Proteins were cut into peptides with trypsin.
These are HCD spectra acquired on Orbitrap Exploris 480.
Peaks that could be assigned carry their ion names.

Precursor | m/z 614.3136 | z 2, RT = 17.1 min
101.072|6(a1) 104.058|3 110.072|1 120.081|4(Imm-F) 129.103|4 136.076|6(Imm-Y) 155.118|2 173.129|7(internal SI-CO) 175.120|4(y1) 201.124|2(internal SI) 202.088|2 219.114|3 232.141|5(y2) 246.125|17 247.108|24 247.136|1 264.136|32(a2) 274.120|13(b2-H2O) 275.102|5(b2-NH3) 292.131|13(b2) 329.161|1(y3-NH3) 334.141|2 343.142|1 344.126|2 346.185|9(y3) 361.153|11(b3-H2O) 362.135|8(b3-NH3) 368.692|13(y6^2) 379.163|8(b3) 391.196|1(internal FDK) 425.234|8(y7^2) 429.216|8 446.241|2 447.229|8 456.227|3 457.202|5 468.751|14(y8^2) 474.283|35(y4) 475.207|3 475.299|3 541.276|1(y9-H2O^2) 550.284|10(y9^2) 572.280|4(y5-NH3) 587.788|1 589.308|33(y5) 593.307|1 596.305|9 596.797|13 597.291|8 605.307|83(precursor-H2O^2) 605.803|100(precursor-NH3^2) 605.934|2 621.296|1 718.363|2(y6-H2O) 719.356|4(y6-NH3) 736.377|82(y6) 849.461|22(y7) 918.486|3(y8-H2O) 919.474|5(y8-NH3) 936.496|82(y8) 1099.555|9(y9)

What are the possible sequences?
1. QYSIFDKNGR, probability 99%